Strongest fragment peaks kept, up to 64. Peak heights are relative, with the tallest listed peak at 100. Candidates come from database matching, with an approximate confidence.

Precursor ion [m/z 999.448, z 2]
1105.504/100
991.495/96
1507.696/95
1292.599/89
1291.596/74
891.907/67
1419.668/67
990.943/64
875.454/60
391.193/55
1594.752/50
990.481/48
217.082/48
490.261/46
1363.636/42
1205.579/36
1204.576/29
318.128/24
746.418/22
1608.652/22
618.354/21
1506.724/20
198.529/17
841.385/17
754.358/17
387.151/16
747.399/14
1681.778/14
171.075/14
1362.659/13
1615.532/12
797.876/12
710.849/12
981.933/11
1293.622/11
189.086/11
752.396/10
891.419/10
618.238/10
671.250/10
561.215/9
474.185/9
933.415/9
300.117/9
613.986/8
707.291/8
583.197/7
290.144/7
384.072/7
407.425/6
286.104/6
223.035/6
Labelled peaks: 290.14 [y2 +RD], 391.19 [y3 +T], 490.26 [y4 +V], 618.35 [y5 +K], 746.42 [y6 +Q], 875.45 [y7 +E], 990.48 [y8 +D], 1105.50 [y9 +D], 1204.58 [y10 +V], 1291.60 [y11 +S], 1362.66 [y12 +A], 1419.67 [y13 +G], 891.42 [y17²⁺], 217.08 [b2 +TD], 318.13 [b3 +T], 707.29 [b8], 300.12 [b3-H2O], 387.15 [b4-H2O], 474.19 [b5-H2O], 561.22 [b6-H2O], 618.24 [b7-H2O], 189.09 [a2], 990.94 [precursor-NH3²⁺], 1205.58 [y10 M+1], 1292.60 [y11 M+1]
Candidate: TDTSSSGASVDDEQKVTRD
Confidence in the match: 99%
Also possible: none
PTMs: none
Formula: C77H128N24O38
Share of listed intensity explained: 59%

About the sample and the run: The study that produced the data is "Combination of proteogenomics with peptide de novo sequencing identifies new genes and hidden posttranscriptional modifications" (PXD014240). Organism: Sordaria macrospora. The sample: strain: R19027 (wild type); genotype: wild type; genome: PRJNA391581; material: mycelium; time: 7 days; medium: BMM liquid medium; method: trypsin digestion, pH 8. Digestion protease: trypsin.